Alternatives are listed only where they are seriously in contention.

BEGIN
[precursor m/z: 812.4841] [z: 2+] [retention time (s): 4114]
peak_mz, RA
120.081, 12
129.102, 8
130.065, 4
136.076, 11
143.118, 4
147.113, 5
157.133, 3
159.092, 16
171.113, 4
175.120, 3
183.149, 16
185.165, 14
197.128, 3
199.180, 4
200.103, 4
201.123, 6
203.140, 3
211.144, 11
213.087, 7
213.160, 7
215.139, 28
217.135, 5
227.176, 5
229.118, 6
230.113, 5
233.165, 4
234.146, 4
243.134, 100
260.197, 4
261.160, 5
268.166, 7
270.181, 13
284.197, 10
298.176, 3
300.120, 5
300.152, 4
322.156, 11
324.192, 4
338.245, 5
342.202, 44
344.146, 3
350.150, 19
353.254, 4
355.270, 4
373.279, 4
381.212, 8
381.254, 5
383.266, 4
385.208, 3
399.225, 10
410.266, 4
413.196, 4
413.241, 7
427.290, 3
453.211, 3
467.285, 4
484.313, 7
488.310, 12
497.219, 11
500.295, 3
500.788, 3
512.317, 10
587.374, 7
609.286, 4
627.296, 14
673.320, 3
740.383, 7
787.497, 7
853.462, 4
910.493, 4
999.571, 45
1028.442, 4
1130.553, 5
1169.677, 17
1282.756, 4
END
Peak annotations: {"129.102": "y1-H2O", "143.118": "int(IG-CO)", "147.113": "y1", "171.113": "int(IG)", "183.149": "int(LP-CO)", "185.165": "int(VI-CO)", "199.180": "int(IL-CO)", "201.123": "int(SI)", "211.144": "int(LP)", "213.087": "int(PD)", "213.160": "int(VI)", "215.139": "a2", "227.176": "int(IL)", "229.118": "int(EV)", "243.134": "b2", "260.197": "y2", "268.166": "int(GLP)", "270.181": "int(VIG)", "284.197": "int(IGL)", "300.120": "int(PDS)", "324.192": "b3-H2O", "342.202": "b3", "355.270": "y3-H2O", "373.279": "y3", "383.266": "int(VIGL)", "399.225": "int(EVIG)", "484.313": "a5", "488.310": "y4", "500.295": "y9^2", "512.317": "b5", "587.374": "y5", "627.296": "int(PDSIVD)", "787.497": "y7", "999.571": "y9", "1169.677": "y11", "1282.756": "y12"}
Best hit: LEVIGLPDSIVDILK
Match probability: 0.99
Alternatives: nothing close
Formula: C75H130N16O23
Monoisotopic mass: 1622.9495 Da
Bonds covered: 11 of 14
From protein: Protein FAM210A (Fam210a, Q8BGY7)
Measured neutral mass: 1622.954 Da
Termini: one end was not made by the enzyme

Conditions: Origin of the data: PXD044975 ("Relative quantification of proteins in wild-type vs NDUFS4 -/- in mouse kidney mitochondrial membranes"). The material is from Mus musculus. The sample: material: kidney mitochondrial membranes; genotype: Ndufs4 knockout (-/-); health: Leigh syndrome model; time: age 4-5 weeks. Digested with trypsin. The instrument in this experiment was Q Exactive HF; ions were fragmented by HCD.